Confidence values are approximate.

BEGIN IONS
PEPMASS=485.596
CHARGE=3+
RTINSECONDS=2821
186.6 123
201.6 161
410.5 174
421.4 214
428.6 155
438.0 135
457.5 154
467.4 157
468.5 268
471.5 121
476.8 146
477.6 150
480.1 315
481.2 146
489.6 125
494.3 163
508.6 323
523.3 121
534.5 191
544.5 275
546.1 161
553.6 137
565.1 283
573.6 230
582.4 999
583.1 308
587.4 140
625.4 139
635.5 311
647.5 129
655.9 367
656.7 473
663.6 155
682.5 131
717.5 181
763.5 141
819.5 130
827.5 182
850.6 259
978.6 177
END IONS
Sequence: GSFGQQSKTLFVR - confident
PTMs: none | Formula: C65H103N19O19 | Intensity explained: 32% | Protein's organism: Pogona vitticeps | Precursor neutral mass: 1453.766 Da | Order not fixed by the main ion series: G1-S2, G4-Q5, F11-R13
Assignments: 582.4 y10^2, 655.9 y11^2, 635.5 y5, 850.6 y7, 421.4 y3, 534.5 y4, 978.6 y8, 763.5 y6, 587.4 b6-H2O

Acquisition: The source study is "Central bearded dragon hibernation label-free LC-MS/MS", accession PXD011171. Organism: Pogona vitticeps. The enzyme used for digestion was trypsin. Instrument: Orbitrap Fusion Lumos. Fragment m/z values are accurate only to about 0.5.